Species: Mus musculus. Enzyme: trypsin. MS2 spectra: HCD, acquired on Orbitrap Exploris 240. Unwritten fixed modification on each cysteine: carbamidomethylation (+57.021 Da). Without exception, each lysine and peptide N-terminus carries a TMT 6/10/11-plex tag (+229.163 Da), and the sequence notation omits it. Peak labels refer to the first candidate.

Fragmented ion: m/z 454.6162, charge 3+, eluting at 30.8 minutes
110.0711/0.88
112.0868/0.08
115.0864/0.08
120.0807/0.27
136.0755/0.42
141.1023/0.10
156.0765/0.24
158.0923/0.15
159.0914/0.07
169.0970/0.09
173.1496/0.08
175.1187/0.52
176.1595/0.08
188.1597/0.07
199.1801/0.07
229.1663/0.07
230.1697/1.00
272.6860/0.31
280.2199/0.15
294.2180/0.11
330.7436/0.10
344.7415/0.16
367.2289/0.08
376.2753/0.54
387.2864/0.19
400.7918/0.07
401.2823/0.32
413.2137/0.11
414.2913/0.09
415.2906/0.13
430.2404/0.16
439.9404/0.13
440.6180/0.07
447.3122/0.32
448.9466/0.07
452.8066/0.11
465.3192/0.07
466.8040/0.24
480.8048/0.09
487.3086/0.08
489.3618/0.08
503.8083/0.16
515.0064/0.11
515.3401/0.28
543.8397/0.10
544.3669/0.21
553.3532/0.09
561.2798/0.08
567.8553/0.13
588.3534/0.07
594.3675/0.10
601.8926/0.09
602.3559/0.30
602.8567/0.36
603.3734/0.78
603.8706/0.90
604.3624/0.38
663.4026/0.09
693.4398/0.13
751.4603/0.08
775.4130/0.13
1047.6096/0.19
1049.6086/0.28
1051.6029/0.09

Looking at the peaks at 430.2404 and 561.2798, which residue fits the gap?
Difference 131.0394, in line with methionine (M) (residue mass 131.0405).

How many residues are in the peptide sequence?
Residues: 8.

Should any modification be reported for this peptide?
No.

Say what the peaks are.
* 175.1187 = y1 +R
* 430.2404 = y4 +PGT
* 561.2798 = y5 +M
* 775.4130 = y7 +TI
* 294.2180 = b1²⁺ +K
* 344.7415 = b2²⁺ +T
* 401.2823 = b3²⁺ +I
* 466.8040 = b4²⁺ +M
* 543.8397 = b6²⁺ +PG
* 594.3675 = b7²⁺ +T
* 158.0923 = y1-NH3
* 413.2137 = y4-NH3
* 112.0868 = immonium R-NH3
* 230.1697 = tag ion

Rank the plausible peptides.
KTIMPGTR
How sure: 0.99

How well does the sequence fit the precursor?
The theoretical value, m/z 454.6162, yields a relative error of +0.1 ppm.